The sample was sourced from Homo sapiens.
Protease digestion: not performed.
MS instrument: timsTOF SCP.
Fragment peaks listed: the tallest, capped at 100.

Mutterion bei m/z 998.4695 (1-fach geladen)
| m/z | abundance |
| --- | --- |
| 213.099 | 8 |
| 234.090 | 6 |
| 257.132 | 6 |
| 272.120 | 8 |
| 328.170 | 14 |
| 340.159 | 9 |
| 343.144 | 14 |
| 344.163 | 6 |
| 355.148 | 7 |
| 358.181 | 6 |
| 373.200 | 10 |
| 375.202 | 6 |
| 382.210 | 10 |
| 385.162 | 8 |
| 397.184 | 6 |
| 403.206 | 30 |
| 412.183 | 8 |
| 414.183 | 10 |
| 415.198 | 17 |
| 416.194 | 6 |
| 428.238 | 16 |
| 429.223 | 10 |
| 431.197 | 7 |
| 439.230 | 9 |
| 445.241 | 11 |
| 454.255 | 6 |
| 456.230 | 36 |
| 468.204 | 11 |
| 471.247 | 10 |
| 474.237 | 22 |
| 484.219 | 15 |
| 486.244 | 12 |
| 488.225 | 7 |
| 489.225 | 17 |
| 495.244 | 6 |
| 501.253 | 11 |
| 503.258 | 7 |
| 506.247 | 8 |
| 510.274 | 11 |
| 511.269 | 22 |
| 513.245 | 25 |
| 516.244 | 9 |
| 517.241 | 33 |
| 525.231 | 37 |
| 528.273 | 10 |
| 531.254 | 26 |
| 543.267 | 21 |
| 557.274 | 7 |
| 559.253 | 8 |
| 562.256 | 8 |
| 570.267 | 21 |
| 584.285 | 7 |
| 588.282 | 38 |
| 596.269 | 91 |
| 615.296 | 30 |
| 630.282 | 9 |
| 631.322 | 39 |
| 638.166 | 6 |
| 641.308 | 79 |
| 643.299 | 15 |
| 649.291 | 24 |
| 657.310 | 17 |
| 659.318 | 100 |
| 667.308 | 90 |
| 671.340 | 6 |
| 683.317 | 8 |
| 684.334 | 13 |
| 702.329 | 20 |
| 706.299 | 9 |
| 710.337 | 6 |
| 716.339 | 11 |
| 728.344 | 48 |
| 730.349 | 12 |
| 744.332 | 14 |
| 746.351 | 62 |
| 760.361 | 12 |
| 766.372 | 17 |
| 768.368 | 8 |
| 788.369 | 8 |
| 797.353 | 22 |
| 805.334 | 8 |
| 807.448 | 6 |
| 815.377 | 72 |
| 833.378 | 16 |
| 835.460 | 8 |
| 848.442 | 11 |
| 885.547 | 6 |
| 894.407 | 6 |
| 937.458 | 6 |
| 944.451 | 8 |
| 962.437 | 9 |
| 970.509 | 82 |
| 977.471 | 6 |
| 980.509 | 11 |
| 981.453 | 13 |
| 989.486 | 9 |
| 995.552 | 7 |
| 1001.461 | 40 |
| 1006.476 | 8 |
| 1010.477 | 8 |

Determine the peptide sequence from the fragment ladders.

The precursor is at m/z 998.4695, its charge is 1+, and its neutral mass is 997.462 Da.

y ladder, starting at 19.018 for water plus a proton, read from the C-terminus:
y 340.159: +321.141 = an unassigned stretch
y 468.204: +128.045 = tentatively Q, or A + G, order unknown
y 525.231: +57.027 = G
y 596.269: +71.038 = A
y 667.308: +71.039 = A
y 766.372: +99.064 = V
Whole peptide (MH+) minus the last y ion: 232.10 = tentatively M + T, order unknown

b ions: N-terminus first, starting mass one proton (1.007):
b 403.206: +402.199 = an unassigned stretch
b 474.237: +71.031 = A
b 531.254: +57.017 = G
b 588.282: +57.028 = G
b 659.318: +71.036 = A
b 746.351: +87.033 = S
b 833.378: +87.027 = S
Step from the final b ion to the whole peptide (MH+ - H2O): 147.08 = F

These steps get as far as <gap 232.10>VAAGGASSF, leaving the gaps open.

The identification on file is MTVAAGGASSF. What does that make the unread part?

MT accounts for the 232.10 gap (calc. 232.088).
Total: 997.454 Da calculated, 997.462 Da from the precursor.

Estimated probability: 0.99
Peak assignments: 340.159 [y3 +SSF] | 468.204 [y5 +GA] | 525.231 [y6 +G] | 596.269 [y7 +A] | 667.308 [y8 +A] | 766.372 [y9 +V] | 403.206 [b4] | 474.237 [b5 +A] | 531.254 [b6 +G] | 588.282 [b7 +G] | 659.318 [b8 +A] | 746.351 [b9 +S] | 833.378 [b10 +S] | 649.291 [y8-H2O] | 456.230 [b5-H2O] | 513.245 [b6-H2O] | 570.267 [b7-H2O] | 641.308 [b8-H2O] | 728.344 [b9-H2O] | 815.377 [b10-H2O] | 375.202 [a4] | 503.258 [a6] | 631.322 [a8] | 981.453 [parent-NH3]